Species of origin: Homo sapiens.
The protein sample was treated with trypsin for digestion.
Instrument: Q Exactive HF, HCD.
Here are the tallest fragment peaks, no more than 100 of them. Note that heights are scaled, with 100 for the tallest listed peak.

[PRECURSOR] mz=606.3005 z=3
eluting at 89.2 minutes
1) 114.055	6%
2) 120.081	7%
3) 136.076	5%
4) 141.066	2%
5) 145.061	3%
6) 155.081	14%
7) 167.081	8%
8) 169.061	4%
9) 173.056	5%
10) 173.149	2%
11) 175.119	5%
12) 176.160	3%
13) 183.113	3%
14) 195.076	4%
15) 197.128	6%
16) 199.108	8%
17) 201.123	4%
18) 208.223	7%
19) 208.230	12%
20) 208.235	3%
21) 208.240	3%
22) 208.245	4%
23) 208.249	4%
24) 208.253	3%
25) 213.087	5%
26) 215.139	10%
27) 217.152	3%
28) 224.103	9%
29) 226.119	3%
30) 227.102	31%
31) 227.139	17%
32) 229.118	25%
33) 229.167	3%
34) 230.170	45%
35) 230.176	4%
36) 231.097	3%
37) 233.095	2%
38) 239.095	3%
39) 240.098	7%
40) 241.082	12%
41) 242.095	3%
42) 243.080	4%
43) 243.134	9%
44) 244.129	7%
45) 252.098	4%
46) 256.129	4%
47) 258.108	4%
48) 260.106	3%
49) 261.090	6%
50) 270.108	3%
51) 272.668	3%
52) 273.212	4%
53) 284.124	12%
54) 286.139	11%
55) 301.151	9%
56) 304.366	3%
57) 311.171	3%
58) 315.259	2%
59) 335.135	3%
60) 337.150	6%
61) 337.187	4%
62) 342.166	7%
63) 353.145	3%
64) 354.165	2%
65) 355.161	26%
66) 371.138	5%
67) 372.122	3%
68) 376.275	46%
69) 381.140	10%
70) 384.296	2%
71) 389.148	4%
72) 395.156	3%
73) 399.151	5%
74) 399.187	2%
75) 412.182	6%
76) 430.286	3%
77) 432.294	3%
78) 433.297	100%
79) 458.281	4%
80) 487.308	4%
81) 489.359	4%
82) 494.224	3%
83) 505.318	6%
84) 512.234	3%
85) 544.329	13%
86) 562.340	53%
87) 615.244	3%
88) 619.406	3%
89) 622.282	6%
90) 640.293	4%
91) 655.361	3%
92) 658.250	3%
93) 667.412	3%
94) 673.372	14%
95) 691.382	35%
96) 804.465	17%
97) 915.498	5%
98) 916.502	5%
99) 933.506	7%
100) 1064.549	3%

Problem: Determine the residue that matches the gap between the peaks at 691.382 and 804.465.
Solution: Observed 113.083, residue mass 113.084, matched to leucine or isoleucine (L/I).

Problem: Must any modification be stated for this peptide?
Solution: Yes, it bears acetylation on the N-terminus and a TMT 6/10/11-plex tag on K14.

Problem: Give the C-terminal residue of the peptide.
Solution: It is lysine (K).

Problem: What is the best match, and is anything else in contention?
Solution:
1. (+42.01)-ALDGPEQMELEEGK(+229.16)	0.99

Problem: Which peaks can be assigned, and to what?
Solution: 114.06: b1; 217.15: y2++; 227.14: b2; 230.17: intact tag; 270.11: int. DGP; 272.67: y3-H2O++; 284.12: int. GPE; 286.14: int. LDG; 337.15: int. PEQ-H2O; 337.19: y4-H2O++; 342.17: b3; 355.16: int. PEQ; 371.14: int. EQM-H2O; 376.28: y1; 389.15: int. EQM; 399.15: int. DGPE; 399.19: b4; 412.18: int. GPEQ; 433.30: y2; 544.33: y3-H2O; 562.34: y3; 615.24: int. PEQME; 673.37: y4-H2O; 691.38: y4; 804.47: y5; 915.50: y6-H2O; 916.50: y6-H2O isotope; 933.51: y6; 1064.55: y7